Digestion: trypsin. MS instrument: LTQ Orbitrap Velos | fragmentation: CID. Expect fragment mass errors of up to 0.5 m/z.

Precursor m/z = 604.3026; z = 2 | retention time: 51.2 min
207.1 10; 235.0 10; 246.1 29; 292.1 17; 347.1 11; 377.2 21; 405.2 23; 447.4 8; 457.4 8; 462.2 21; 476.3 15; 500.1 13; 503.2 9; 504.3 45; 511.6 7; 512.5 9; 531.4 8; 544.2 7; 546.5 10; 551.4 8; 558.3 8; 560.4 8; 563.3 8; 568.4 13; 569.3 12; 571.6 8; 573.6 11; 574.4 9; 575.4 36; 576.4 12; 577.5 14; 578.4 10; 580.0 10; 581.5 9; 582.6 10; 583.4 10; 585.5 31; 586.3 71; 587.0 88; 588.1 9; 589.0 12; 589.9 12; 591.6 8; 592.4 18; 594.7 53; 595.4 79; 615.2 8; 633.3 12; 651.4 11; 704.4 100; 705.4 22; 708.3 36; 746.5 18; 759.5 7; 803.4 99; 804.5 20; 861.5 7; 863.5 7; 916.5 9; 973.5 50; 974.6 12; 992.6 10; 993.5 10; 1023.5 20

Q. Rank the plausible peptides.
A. AYGLVELDGDR [very high, 99%]

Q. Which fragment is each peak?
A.
- 704.4: y6+
- 803.4: y7+
- 595.4: prec-H2O++
- 973.5: y9+
- 504.3: b5+
- 575.4: y5+
- 405.2: b4+
- 705.4: y6+ iso1
- 377.2: a4+
- 462.2: y4+
- 804.5: y7+ iso1
- 746.5: b7+
- 292.1: b3+
- 476.3: a5+
- 633.3: b6+
- 576.4: y5+ iso1
- 974.6: y9+ iso1
- 347.1: y3+
- 235.0: b2+
- 207.1: a2+
- 916.5: y8+
- 558.3: y5-NH3+
- 861.5: b8+